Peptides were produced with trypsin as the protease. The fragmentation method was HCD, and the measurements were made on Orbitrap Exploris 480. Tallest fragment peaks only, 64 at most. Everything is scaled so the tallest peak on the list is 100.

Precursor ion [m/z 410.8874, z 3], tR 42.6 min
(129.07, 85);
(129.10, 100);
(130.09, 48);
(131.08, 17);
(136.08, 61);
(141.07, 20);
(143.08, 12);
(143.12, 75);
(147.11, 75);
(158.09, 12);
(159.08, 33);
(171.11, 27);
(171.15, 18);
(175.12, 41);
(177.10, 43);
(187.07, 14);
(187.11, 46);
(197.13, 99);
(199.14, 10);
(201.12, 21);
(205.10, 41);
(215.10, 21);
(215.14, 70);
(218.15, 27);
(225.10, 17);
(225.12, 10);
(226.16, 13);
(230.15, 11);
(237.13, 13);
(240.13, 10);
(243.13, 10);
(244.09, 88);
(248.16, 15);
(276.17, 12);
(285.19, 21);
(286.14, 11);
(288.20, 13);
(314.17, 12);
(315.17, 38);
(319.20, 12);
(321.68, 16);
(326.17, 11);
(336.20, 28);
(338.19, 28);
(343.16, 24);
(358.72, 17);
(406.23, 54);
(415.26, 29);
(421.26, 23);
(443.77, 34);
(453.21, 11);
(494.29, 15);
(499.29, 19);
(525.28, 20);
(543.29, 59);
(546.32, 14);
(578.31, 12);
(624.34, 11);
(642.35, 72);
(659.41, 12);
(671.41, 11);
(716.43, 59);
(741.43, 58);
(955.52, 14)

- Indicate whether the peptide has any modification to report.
  Negative.

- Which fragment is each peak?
  129.10 = y1-H2O, 130.09 = y1-NH3, 147.11 = y1, 177.10 = a2, 205.10 = b2, 230.15 = y2-H2O, 244.09 = int(GAD), 248.16 = y2, 286.14 = int(ADV), 314.17 = int(DVV), 319.20 = y3, 321.68 = y6 2+, 336.20 = int(VVH), 343.16 = int(GADV), 406.23 = y4, 525.28 = y5-H2O, 543.29 = y5, 624.34 = y6-H2O, 642.35 = y6, 741.43 = y7, 955.52 = y9

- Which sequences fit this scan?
  FGADVVVHSATK
Certainty: 0.99

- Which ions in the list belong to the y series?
  y1, y2, y3, y4, y5, y6, y7 and y9.